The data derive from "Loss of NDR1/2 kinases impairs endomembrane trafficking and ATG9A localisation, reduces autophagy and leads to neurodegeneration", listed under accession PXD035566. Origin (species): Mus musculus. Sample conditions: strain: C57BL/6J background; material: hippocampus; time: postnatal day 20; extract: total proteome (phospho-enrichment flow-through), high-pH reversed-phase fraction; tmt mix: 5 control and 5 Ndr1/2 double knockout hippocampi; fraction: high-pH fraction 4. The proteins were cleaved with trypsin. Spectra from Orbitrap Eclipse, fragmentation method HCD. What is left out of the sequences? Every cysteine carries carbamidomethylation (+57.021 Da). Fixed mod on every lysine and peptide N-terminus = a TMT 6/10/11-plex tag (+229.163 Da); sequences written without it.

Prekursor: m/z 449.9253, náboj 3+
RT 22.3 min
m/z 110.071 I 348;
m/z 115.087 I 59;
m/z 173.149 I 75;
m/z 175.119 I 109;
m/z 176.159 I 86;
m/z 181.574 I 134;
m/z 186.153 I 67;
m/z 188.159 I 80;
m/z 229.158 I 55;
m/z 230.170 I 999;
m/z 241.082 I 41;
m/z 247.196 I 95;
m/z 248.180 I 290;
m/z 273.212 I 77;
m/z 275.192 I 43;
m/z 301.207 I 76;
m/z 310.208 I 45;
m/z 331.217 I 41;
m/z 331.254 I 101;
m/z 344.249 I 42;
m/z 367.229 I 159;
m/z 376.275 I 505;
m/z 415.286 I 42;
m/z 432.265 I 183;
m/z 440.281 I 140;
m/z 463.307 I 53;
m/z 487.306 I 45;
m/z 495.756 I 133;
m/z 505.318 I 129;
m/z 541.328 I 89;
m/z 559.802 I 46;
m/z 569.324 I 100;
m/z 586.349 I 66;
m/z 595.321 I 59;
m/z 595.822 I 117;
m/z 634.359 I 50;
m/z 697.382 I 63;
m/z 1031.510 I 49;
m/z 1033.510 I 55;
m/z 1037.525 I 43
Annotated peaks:
mz,ion
376.275,y1
505.318,y2
634.359,y3
301.207,b1
229.158,b2++
586.349,b3
487.306,y2-H2O
440.281,b2-NH3
569.324,b3-NH3
697.382,b4-NH3
273.212,a1
230.170,intact tag
Proposed peptide: AREQEEK
ID confidence: confident
Alternative assignments: none in contention
PTMs: only the fixed ones | Calculated mass: 1346.7560 Da | Precursor error: -1.4 ppm | Bonds covered: 6 of 6 | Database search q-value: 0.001 | Residues whose order the peaks leave open: none